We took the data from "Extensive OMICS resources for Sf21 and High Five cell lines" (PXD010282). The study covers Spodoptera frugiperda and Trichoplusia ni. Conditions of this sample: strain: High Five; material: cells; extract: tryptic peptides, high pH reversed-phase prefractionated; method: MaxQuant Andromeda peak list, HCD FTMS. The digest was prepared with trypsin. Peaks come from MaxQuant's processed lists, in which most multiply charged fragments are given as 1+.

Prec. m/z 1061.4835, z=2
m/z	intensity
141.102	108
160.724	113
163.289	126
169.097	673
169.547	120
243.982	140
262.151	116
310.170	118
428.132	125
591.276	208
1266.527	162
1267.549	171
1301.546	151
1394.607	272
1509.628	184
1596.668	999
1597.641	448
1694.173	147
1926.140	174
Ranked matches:
* LMPAISDQDMNAMLAEESR [high, 90%]
Modified residues: none; Chemical formula: C86H144N24O32S3; Cleavages seen: 6 of 18; Observed mass: 2120.952 Da; Order taken from the database: L1-I5, D9-L14, A15-E17, S18-R19
Fragment matches:
141.102 internal PA-CO
169.097 internal PA
262.151 y2
591.276 y5
1266.527 y11
1394.607 y12
1509.628 y13
1596.668 y14